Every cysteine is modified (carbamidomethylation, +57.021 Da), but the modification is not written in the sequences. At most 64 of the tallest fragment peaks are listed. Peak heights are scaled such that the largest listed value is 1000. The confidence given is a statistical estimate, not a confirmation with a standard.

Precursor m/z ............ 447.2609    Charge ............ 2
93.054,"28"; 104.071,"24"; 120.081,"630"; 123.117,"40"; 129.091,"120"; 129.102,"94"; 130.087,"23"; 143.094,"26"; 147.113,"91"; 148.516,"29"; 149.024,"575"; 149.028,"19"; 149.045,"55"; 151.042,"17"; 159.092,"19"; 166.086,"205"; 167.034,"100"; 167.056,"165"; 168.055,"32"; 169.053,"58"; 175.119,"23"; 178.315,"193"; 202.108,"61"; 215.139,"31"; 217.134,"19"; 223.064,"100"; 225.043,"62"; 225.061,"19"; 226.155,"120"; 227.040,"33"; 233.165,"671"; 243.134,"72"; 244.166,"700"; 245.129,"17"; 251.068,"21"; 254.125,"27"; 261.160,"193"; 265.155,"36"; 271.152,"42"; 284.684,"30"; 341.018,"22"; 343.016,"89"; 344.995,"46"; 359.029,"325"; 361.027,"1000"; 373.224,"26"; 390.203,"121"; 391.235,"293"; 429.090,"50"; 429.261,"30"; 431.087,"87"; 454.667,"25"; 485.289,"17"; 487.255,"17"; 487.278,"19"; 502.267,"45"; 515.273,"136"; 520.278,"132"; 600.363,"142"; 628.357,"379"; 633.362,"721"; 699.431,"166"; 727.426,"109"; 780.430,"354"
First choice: LFLEFPK
Match confidence: 99%
Chemical formula: C46H68N8O10 | Theoretical neutral mass: 892.5058 Da | Error: +1.6 ppm | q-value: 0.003 | Source protein: Lysosomal alpha-glucosidase (GAA, P10253) | Taxon: Homo sapiens
Fragment matches:
633.36	y5
244.17	y2
233.17	a2
120.08	imm F
780.43	y6
391.24	y3
261.16	b2
520.28	y4
390.20	int(FLE)
226.16	y2-H2O
129.10	y1-H2O
147.11	y1
243.13	int(LE)
502.27	y4-H2O
215.14	int(LE-CO)
373.22	y3-H2O
130.09	y1-NH3
217.13	int(FP-CO)
487.26	int(LEFP)
245.13	int(FP)

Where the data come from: Derived from Homo sapiens. Sample details: method: Orbitrap Fusion Lumos, trypsin digest, EThcD. The digestion used trypsin. The technique used to fragment the peptides was HCD.